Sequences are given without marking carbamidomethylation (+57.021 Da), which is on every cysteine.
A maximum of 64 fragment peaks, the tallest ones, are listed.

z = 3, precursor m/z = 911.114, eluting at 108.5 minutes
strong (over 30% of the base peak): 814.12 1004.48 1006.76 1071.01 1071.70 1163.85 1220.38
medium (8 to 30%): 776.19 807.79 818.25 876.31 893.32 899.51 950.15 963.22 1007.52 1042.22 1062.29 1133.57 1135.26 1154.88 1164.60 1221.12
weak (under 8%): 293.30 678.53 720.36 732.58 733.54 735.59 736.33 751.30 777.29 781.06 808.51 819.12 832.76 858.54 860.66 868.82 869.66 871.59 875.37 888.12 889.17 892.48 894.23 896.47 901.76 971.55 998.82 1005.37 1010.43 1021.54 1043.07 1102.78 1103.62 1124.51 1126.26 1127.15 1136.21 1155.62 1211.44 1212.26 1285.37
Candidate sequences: {"YELGQESSSSLSNLSKDEVMTVVTK": "very high, 99%"}
PTMs: none
Molecular formula: C115H191N29O45S
Calculated mass: 2730.3270 Da
Matched intensity: 58%
Bonds covered: 9 of 24
Neutral mass: 2730.320 Da
Residues whose order the peaks leave open: Y1-E2, S8-S12, N13-K16, D17-V19, M20-K25
Peak assignments: 1220.38 = y23(2+) | 1163.85 = y22(2+) | 1006.76 = y19(2+) | 1004.48 = y9-NH3 | 1071.01 = y20(2+) | 814.12 = y23(3+) | 1135.26 = y21(2+) | 963.22 = y18(2+) | 1164.60 = b11-NH3 | 776.19 = y14(2+) or y22(3+) | 876.31 = y16(2+) or b8-H2O | 1154.88 = y22-H2O(2+) or y22-NH3(2+) | 1062.29 = y20-H2O(2+) | 1005.37 = y9-NH3 13C | 293.30 = b2 | 678.53 = y6 | 1021.54 = y9 | 732.58 = y13(2+) | 720.36 = b6

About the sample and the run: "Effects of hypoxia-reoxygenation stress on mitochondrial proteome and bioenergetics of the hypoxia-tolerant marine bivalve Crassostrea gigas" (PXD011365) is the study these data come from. Biological source: Magallana gigas. Recorded for this sample: material: gill mitochondria; extract: phosphoprotein-enriched mitochondrial proteins. Peptides were generated by digestion with trypsin. The technique used to fragment the peptides was CID. Fragment m/z values are accurate only to about 0.5.